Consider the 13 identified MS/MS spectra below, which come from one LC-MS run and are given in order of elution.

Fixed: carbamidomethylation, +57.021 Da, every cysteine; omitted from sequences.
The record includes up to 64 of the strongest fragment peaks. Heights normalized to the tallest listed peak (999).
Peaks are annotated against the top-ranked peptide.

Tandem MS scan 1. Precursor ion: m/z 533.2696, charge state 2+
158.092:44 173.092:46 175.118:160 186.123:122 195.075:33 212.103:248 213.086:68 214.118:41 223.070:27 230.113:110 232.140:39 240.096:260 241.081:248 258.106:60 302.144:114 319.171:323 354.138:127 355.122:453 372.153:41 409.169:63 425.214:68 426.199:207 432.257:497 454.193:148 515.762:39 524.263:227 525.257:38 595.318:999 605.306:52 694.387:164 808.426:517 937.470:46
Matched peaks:
175.118,y1
232.140,y2
319.171,y3
432.257,y4
595.318,y5
694.387,y6
808.426,y7
937.470,y8
258.106,b2
372.153,b3
158.092,y1-NH3
302.144,y3-NH3
240.096,b2-H2O
241.081,b2-NH3
354.138,b3-H2O
355.122,b3-NH3
454.193,b4-NH3
230.113,a2
524.263,precursor-H2O++
186.123,NV-CO internal
214.118,NV internal
Ranking:
1. QENVYLSGR [confident, 99%]
Precursor error: -0.4 ppm; Matched intensity: 84%; Order taken from the database: none

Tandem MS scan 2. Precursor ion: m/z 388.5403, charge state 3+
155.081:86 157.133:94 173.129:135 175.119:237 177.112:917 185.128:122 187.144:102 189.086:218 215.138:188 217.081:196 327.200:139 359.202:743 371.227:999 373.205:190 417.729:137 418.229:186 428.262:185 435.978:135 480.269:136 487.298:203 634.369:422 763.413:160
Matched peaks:
175.119,y1
359.202,y3
487.298,y4
634.369,y5
763.413,y6
417.729,y7++
217.081,b2
373.205,y6-H2O++
189.086,a2
157.133,IA-CO internal
185.128,IA internal
Ranking:
1. SEIAEFKPSR [confident, 99%]
Precursor error: +0.7 ppm; Matched intensity: 46%; Order taken from the database: S1-E2, P8-S9

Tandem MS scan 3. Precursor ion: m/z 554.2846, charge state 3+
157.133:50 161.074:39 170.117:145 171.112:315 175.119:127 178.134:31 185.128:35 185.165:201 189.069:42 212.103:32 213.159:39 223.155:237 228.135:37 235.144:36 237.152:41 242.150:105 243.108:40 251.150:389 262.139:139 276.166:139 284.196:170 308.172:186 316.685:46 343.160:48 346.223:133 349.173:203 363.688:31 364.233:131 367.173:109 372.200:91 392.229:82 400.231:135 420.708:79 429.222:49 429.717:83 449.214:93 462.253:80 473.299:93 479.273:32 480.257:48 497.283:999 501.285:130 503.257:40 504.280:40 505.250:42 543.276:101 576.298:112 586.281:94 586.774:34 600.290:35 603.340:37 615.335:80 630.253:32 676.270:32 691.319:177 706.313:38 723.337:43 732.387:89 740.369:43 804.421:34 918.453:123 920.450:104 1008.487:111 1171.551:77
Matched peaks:
262.139,y2
349.173,y3
462.253,y4
576.298,y5
691.319,y6
918.453,y8
251.150,b2
364.233,b3
501.285,b4
615.335,b5
308.172,b5++
372.200,b6++
429.222,b7++
543.276,b9++
600.290,b10++
346.223,b3-H2O
363.688,b6-NH3++
420.708,b7-NH3++
223.155,a2
473.299,a4
343.160,NLD internal
Ranking:
1. HLLHNQNLDNLSDK [confident, 99%]
Precursor error: -0.5 ppm; Matched intensity: 39%; Order taken from the database: H1-L2, D13-K14

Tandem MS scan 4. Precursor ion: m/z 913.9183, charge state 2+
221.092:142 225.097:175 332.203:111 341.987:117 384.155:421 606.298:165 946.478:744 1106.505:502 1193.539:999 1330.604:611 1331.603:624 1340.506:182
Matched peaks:
946.478,y9
1106.505,y10
1193.539,y11
1330.604,y12
221.092,b2
384.155,b3
225.097,HS internal
1331.603,y12 isotope
Ranking:
1. YGYLHSCPTNLGTGMR [probable, 90%]
Precursor error: -1.1 ppm; Matched intensity: 88%; Order taken from the database: Y1-G2, P8-R16

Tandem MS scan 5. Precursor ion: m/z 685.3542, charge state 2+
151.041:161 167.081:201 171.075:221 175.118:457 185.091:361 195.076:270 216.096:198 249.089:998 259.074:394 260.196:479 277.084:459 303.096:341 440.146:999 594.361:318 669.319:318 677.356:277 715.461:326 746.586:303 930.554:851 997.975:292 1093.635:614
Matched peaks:
260.196,y2
715.461,y6
930.554,y8
277.084,b2
440.146,b3
259.074,b2-H2O
249.089,a2
216.096,SQ internal
Ranking:
1. M[+15.9949]EYSQTQLLLK [probable, 90%]
Precursor error: -1.5 ppm; Matched intensity: 53%; Order taken from the database: M1-E2, S4-Q5, T6-L9, L10-K11

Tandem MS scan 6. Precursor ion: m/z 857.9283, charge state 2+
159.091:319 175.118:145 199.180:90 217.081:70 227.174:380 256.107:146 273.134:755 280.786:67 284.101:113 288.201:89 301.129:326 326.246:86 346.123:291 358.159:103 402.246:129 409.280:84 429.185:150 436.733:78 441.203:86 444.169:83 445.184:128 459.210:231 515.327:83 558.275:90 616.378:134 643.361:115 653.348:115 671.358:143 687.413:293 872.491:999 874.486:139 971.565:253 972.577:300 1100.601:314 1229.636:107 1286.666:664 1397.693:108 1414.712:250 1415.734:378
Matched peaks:
175.118,y1
288.201,y2
402.246,y3
515.327,y4
616.378,y5
687.413,y6
872.491,y8
971.565,y9
1100.601,y10
1229.636,y11
1286.666,y12
1414.712,y13
301.129,b2
429.185,b3
1397.693,y13-NH3
284.101,b2-NH3
273.134,a2
358.159,EEV internal
444.169,QGEE internal
159.091,imm(W)
Ranking:
1. NWQGEEVGQATLNLR [confident, 99%]
Precursor error: -0.8 ppm; Matched intensity: 64%; Order taken from the database: N1-W2, G8-Q9

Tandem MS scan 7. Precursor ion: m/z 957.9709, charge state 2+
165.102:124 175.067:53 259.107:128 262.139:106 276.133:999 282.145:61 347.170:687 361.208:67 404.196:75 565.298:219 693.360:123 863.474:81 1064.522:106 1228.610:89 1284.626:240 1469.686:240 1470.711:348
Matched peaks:
262.139,y2
361.208,y3
565.298,y5
693.360,y6
863.474,y8
1064.522,y10
1284.626,y12
1469.686,y14
276.133,b2
347.170,b3
259.107,b2-NH3
Ranking:
1. FQAVGQGYNSGLQGFVDK [confident, 99%]
Precursor error: +0.0 ppm; Matched intensity: 80%; Order taken from the database: F1-Q2, G5-Q6, G7-Y8, N9-S10, G11-L12, G14-F15, D17-K18

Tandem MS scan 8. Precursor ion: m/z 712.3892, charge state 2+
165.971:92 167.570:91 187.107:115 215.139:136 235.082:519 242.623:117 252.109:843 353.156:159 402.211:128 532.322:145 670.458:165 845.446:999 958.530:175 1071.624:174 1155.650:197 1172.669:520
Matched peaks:
532.322,y4
845.446,y7
958.530,y8
1071.624,y9
1172.669,y10
252.109,b2
353.156,b3
402.211,y3-NH3
1155.650,y10-NH3
235.082,b2-NH3
215.139,TL internal
Ranking:
1. NHTLLPSELPFR [probable, 90%]
Precursor error: +1.3 ppm; Matched intensity: 87%; Order taken from the database: N1-H2, P6-E8, L9-R12

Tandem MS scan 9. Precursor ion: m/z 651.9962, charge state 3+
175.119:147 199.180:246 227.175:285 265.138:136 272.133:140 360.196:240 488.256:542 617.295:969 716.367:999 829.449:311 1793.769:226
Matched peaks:
175.119,y1
360.196,y4
488.256,y5
617.295,y6
716.367,y7
829.449,y8
227.175,b2
272.133,y3-NH3
199.180,a2
Ranking:
1. LLYESAPMGYLVEQAGGR [probable, 90%]
Precursor error: +0.1 ppm; Matched intensity: 91%; Order taken from the database: Y3-Y10, A15-G17

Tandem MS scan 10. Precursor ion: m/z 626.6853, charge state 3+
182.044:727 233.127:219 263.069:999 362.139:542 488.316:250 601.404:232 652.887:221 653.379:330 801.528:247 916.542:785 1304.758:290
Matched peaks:
488.316,y4
601.404,y5
801.528,y7
916.542,y8
1304.758,y11
652.887,y11++
263.069,b2
362.139,b3
Ranking:
1. DM[+15.9949]VVIPYKDSLLLLSR [probable, 90%]
Precursor error: +0.5 ppm; Matched intensity: 74%; Order taken from the database: D1-M2, V4-I5, P6-K8, S10-L11, L13-R16

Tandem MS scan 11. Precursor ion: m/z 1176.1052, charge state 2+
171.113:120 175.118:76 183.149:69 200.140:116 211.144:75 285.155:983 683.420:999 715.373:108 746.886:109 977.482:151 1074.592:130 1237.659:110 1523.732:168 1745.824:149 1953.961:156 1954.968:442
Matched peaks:
175.118,y1
683.420,y6
1074.592,y9
1237.659,y10
1523.732,y13
1953.961,y17
977.482,y17++
171.113,b2
285.155,b3
183.149,IP-CO internal
211.144,IP internal
Ranking:
1. GINIPLGYGNDYYIDPINLAR [probable, 90%]
Precursor error: +0.0 ppm; Matched intensity: 77%; Order taken from the database: G1-I2, P5-Y8, G9-D11, Y13-D15, P16-A20

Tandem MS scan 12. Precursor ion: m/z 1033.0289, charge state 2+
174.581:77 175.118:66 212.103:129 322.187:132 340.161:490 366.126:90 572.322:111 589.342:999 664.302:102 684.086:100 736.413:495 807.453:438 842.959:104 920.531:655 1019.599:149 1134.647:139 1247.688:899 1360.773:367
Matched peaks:
175.118,y1
322.187,y2
589.342,y5
736.413,y6
807.453,y7
920.531,y8
1019.599,y9
1247.688,y11
1360.773,y12
366.126,b3
572.322,y5-NH3
212.103,PN internal
340.161,PNQ internal
Ranking:
1. SDYPNQINNVLAFPGIFR [confident, 99%]
Precursor error: +0.2 ppm; Matched intensity: 91%; Order taken from the database: S1-Y3, P4-Q6, P14-I16

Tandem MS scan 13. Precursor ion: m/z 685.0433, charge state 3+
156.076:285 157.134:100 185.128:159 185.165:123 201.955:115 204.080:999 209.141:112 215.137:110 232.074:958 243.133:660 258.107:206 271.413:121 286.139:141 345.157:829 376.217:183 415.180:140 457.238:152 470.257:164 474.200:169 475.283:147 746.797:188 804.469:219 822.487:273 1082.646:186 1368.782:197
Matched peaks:
376.217,y4
475.283,y5
822.487,y8
232.074,b2
345.157,b3
474.200,b4
804.469,y8-H2O
204.080,a2
157.134,AL-CO internal
185.128,AL internal
215.137,LE-CO internal
243.133,LE internal
286.139,DGL internal
Ranking:
1. CALEIVDGLFLHPLVGATK [probable, 90%]
Precursor error: +0.1 ppm; Matched intensity: 71%; Order taken from the database: C1-A2, I5-L11, H12-L14, G16-K19

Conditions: The sample: organism: Trichodesmium; material: colonies of mixed morphology; setting: open ocean surface, subtropical Atlantic; extract: SDS protein extract, tryptic digest. Peptides were generated by digestion with trypsin. Acquisition instrument: Q Exactive HF.